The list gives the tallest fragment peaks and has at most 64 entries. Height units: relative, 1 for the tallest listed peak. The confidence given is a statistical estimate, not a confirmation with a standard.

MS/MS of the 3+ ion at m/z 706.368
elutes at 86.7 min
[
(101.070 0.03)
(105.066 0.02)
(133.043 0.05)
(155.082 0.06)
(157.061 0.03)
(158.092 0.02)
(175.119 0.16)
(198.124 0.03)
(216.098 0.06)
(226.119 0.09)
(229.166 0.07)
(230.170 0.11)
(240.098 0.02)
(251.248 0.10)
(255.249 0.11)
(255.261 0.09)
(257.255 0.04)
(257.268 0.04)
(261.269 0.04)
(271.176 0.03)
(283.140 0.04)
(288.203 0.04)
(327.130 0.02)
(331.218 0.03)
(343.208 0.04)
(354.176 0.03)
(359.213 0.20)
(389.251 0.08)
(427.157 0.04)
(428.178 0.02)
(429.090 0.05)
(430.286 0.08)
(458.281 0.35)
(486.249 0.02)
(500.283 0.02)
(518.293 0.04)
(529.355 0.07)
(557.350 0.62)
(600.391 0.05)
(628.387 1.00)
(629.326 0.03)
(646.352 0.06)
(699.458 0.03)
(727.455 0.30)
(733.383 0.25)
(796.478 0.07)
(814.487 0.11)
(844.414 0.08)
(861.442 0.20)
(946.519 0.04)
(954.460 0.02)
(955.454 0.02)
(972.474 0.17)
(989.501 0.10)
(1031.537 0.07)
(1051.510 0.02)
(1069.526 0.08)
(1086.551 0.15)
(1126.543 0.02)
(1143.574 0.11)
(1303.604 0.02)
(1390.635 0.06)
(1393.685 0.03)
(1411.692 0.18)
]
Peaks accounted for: 175.119 y_1 +R, 288.203 y_2 +I, 389.251 y_3 +T, 518.293 y_4 +E, 646.352 y_5 +Q, 733.383 y_6 +S, 861.442 y_7 +Q, 989.501 y_8 +Q, 1086.551 y_9 +P, 1143.574 y_10 +G, 1303.604 y_11 +C(+57.02), 1390.635 y_12 +S, 359.213 b_1 +(+229.16)-E, 458.281 b_2 +V, 557.350 b_3 +V, 628.387 b_4 +A, 727.455 b_5 +V, 814.487 b_6 +S, 1031.537 b_8 +C(+57.02)G, 158.092 y_1-17, 271.176 y_2-17, 500.283 y_4-18, 629.326 y_5-17, 844.414 y_7-17, 972.474 y_8-17, 486.249 y_8-18^2+, 1069.526 y_9-17, 1126.543 y_10-17, 796.478 b_6-18, 331.218 a_1, 430.286 a_2, 529.355 a_3, 600.391 a_4, 699.458 a_5, 155.082 int. GP, 198.124 int. PQ-28, 216.098 int. QS, 226.119 int. PQ, 283.140 int. GPQ, 354.176 int. PQQ, 101.070 imm Q, 133.043 imm C(cam), 230.170 whole tag
Best candidate: (+229.16)-EVVAVSC(+57.02)GPQQSQETIR
Reliability: near certain, 99%
Modified residues: a TMT 6/10/11-plex tag on the N-terminus and carbamidomethylation on C7
Elemental formula: C85[13C]4H150N25[15N]O31S
Calculated mass: 2116.0786 Da
Share of listed intensity explained: 84%
Cleavages seen: 16 of 16
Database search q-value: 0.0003
Species: Cyprinodon variegatus
Order not fixed by the main ion series: none

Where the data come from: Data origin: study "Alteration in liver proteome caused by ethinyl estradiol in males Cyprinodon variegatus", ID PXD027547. Sample from Cyprinodon variegatus. The protease used was trypsin. Run on LTQ Orbitrap Elite.